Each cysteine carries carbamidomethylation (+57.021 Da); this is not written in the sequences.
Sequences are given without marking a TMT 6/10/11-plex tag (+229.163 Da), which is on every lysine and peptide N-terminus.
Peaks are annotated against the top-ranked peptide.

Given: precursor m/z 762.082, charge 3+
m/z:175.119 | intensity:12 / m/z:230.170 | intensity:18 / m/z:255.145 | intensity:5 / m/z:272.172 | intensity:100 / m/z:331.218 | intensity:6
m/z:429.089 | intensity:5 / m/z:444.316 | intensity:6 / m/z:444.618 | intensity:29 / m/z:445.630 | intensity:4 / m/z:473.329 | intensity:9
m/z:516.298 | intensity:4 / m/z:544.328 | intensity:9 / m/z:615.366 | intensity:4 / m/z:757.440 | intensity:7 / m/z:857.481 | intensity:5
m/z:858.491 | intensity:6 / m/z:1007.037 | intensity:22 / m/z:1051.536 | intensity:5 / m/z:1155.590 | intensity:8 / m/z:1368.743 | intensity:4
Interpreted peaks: 175.119 y1, 230.170 whole tag, 255.145 y2-17, 272.172 y2, 331.218 b1, 544.328 b3, 757.440 b5, 857.481 b12^2, 858.491 b6, 1007.037 b15^2
What it could be:
1. TVNVNTPGQSEKPSDPR (90%)
Calculated mass: 2283.2225 Da
Share of listed intensity explained: 71%
Bonds covered: 7 of 16
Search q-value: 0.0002
Precursor neutral mass: 2283.224 Da

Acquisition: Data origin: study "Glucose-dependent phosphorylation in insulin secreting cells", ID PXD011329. The sample was prepared from Rattus norvegicus. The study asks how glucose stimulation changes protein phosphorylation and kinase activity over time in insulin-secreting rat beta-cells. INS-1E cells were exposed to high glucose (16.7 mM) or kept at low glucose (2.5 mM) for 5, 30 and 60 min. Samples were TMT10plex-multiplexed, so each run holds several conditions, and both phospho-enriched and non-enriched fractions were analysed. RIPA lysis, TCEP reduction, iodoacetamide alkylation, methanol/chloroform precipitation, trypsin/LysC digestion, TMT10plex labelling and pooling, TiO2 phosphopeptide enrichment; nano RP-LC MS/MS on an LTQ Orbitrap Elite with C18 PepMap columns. The peptides result from digestion with trypsin. The instrument used was LTQ Orbitrap Elite.